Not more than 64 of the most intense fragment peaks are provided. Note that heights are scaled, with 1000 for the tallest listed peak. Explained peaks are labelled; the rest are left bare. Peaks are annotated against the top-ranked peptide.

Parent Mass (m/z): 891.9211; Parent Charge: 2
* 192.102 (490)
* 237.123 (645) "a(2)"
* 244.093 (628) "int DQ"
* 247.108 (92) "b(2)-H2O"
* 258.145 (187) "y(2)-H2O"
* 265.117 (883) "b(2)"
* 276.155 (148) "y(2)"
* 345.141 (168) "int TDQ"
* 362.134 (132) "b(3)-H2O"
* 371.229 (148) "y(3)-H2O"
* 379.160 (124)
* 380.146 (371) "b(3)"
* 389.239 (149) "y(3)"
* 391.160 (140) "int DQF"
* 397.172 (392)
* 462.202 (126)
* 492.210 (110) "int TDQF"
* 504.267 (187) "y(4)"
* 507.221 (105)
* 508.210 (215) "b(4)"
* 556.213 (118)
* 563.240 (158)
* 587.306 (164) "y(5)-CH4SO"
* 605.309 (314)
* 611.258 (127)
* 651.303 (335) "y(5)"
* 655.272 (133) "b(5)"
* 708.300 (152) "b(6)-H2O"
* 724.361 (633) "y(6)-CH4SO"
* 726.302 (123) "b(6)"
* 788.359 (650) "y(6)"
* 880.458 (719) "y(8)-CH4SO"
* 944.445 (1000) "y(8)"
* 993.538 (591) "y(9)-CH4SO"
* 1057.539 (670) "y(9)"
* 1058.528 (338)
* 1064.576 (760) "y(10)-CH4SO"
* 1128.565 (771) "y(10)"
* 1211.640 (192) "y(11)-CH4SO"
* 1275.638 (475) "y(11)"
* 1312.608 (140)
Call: YTDQFALGVHM[Oxidation]DLEK
P(correct): 99%
Could also be: none
Modifications: oxidation on M11 | Bonds covered: 11 of 14 | Residues whose order the peaks leave open: Y1-T2, G8-V9, E14-K15

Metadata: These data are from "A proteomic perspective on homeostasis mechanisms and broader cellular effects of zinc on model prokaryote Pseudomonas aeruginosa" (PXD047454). The specimen is from Pseudomonas aeruginosa PAO1. Cell pellets lysed in HEPES/SDS, benzonase, DTT/iodoacetamide, magnetic bead (SP3-like) clean-up, trypsin digestion; C18 nanoLC 240-min gradient on Q Exactive, DDA top10 and DIA 24 m/z windows. Sample details: material: cells; medium: M9 minimal medium; time: 16 h (mid-log phase). Digestion protease: trypsin. Instrument used: Q Exactive.